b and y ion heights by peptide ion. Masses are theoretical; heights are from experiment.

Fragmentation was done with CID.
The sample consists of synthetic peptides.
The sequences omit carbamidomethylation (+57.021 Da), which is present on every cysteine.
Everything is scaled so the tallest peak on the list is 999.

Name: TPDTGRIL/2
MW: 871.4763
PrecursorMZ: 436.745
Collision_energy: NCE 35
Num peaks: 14
199.108 140 b2
245.186 10 y2
314.135 80 b3
314.656 50 b6++
371.198 130 b7++
386.222 999 y7++
401.287 20 y3
415.182 110 b4
458.309 180 y4
559.356 200 y5
628.305 20 b6
674.383 410 y6
741.389 30 b7
771.436 40 y7

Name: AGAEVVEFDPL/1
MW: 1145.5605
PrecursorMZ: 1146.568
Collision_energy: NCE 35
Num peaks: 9
428.214 30 b5
491.250 20 y4
527.282 100 b6
620.293 20 y5
656.325 130 b7
719.361 40 y6
803.393 260 b8
918.420 999 b9
1015.473 140 b10

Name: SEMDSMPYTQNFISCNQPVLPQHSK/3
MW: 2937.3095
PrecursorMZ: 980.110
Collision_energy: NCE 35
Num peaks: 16
463.149 10 b4
550.181 10 b5
596.315 40 y5
681.222 40 b6
697.846 10 y12++
709.399 20 y6
884.944 20 y15++
905.520 30 y8
948.973 10 y16++
999.497 30 y17++
1081.028 20 y18++
1129.555 999 y19++
1195.075 100 y20++
1238.591 90 y21++
1296.104 80 y22++
1361.625 60 y23++